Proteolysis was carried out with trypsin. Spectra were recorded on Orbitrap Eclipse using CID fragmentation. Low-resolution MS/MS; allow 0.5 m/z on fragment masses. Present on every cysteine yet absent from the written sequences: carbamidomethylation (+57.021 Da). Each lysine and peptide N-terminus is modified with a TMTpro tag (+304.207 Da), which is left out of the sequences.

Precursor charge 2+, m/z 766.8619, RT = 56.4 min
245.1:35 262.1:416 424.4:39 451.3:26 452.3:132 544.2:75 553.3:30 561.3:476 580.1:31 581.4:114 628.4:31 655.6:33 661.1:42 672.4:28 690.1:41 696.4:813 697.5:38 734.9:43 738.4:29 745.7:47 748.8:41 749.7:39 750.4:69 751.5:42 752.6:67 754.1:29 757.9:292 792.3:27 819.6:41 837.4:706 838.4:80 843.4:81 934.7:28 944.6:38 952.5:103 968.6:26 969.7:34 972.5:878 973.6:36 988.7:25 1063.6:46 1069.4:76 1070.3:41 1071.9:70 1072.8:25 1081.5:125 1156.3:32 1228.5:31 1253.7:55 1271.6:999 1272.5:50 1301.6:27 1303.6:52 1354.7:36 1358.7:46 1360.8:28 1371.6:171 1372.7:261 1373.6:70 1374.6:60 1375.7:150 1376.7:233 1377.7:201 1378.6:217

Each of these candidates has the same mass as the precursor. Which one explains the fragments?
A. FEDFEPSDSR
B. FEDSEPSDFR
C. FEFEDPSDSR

FEDFEPSDSR, choice A.

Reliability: near certain
Annotated peaks: 262.1 -> y2, 561.3 -> y5, 837.4 -> y7, 952.5 -> y8, 1081.5 -> y9, 452.3 -> b1, 581.4 -> b2, 696.4 -> b3, 843.4 -> b4, 972.5 -> b5, 1271.6 -> b8, 1358.7 -> b9, 245.1 -> y2-NH3, 544.2 -> y5-NH3, 1253.7 -> b8-H2O, 424.4 -> a1, 553.3 -> a2, 944.6 -> a5, 757.9 -> precursor-H2O^2+, 697.5 -> b3 isotope, 838.4 -> y7 isotope, 973.6 -> b5 isotope, 1272.5 -> b8 isotope